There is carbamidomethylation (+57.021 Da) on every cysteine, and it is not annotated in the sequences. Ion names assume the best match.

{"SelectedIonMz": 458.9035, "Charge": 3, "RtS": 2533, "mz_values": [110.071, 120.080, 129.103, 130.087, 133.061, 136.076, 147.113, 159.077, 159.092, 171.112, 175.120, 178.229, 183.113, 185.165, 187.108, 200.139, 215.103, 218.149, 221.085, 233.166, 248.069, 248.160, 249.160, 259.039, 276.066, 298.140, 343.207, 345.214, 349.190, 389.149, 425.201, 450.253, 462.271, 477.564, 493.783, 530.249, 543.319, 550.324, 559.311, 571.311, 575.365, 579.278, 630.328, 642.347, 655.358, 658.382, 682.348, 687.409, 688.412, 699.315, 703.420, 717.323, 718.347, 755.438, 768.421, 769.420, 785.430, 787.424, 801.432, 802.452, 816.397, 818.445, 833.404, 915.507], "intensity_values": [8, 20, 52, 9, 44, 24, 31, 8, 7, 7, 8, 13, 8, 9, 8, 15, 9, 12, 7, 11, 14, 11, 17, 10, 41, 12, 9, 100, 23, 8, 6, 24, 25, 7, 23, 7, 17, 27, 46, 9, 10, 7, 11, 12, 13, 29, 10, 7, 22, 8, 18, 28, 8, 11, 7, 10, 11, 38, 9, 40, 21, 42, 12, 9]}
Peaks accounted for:
y1+ +K	147.11
y2+ +T	248.16
y3+ +P	345.21
y5+ +VD	559.31
y6+ +V	658.38
y7+ +E	787.42
y8+ +K	915.51
y9++ +A	493.78
y10++ +I	550.32
y11++ +C	630.33
b2+ +DC	276.07
b3+ +I	389.15
b6+ +AKE	717.32
b7+ +V	816.40
y1-H2O+	129.10
y1-NH3+	130.09
y7-H2O+	769.42
b6-H2O+	699.32
a2+	248.07
internal-VD-CO	187.11
internal-AK	200.14
internal-VD	215.10
Peptide call: DCIAKEVVDPTK (confident)
PTMs: only the fixed ones | Precursor error: +1.9 ppm | Backbone bonds with an ion: 10 of 11 | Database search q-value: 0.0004 | Protein match: Alpha-2-HS-glycoprotein (AHSG, P12763) | Location: 207-218 | Species: Bos taurus | Neutral mass: 1373.689 Da | Residues whose order the peaks leave open: V8-D9

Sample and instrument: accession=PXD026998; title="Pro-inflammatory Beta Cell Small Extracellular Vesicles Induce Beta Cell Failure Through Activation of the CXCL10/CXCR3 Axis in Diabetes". Sample species: Mus musculus. The sample: strain: MIN6; material: small extracellular vesicles from beta cells; treatment: pro-inflammatory cytokines. The digesting enzyme was trypsin. Mass spectrometer: Orbitrap Fusion Lumos. Fragmentation method: HCD.